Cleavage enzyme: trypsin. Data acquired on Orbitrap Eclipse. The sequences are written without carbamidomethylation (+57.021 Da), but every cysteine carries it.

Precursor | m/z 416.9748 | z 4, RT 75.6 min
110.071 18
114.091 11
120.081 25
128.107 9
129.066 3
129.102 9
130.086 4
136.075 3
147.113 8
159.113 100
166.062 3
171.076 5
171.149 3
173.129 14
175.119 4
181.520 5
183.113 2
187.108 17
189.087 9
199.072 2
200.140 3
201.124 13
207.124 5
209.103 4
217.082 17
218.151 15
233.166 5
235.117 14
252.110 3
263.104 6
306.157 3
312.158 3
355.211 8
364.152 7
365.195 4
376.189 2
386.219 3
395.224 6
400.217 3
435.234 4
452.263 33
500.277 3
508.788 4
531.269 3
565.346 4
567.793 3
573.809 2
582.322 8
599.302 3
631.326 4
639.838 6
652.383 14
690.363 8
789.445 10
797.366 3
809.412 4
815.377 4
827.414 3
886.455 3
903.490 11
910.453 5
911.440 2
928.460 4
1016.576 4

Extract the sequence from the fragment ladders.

The precursor has m/z 416.9748 and charge 4+, which gives a neutral mass of 1663.870 Da.

y series read C-terminus first; origin at water plus a proton (19.018):
y1 147.113: +128.095 = K
y2 218.151: +71.038 = A
y3 355.211: +137.060 = H
y4 452.263: +97.052 = P
y5 565.346: +113.083 = L/I
y6 652.383: +87.037 = S
y7 789.445: +137.062 = H
y8 903.490: +114.045 = N
y9 1016.576: +113.086 = L/I
From the end of the y ladder to the whole peptide (MH+): 648.30 = an unresolved gap

So far the sequence reads [gap 648.30]LNHSLPHAK, with masses in place of the unread parts. Any L could be I.

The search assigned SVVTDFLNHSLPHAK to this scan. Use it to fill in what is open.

648.30: SVVTDF, 648.312 by calculation
Whole peptide: calculated 1663.868 Da, measured 1663.870.

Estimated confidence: 99%
Annotation: y1 at 147.113, y2 at 218.151, y3 at 355.211, y4 at 452.263, y5 at 565.346, y6 at 652.383, y7 at 789.445, y7²⁺ at 395.224, y8 at 903.490, y9 at 1016.576, y9²⁺ at 508.788, y10²⁺ at 582.322, y11²⁺ at 639.838, y12²⁺ at 690.363, b2 at 187.108, y1-H2O at 129.102, y1-NH3 at 130.086, y2-H2O at 200.140, y2-NH3 at 201.124, y4-NH3 at 435.234, y7-H2O²⁺ at 386.219, y8-NH3 at 886.455, y9-NH3²⁺ at 500.277, y10-NH3²⁺ at 573.809, y11-NH3²⁺ at 631.326, a2 at 159.113, int(TD-CO) at 189.087, int(TD-H2O) at 199.072, int(HA) at 209.103, int(TD) at 217.082, int(NH) at 252.110, int(DF) at 263.104, int(PHA) at 306.157, int(TDF) at 364.152, int(LNH) at 365.195, int(DFL) at 376.189, imm. H at 110.071, imm. F at 120.081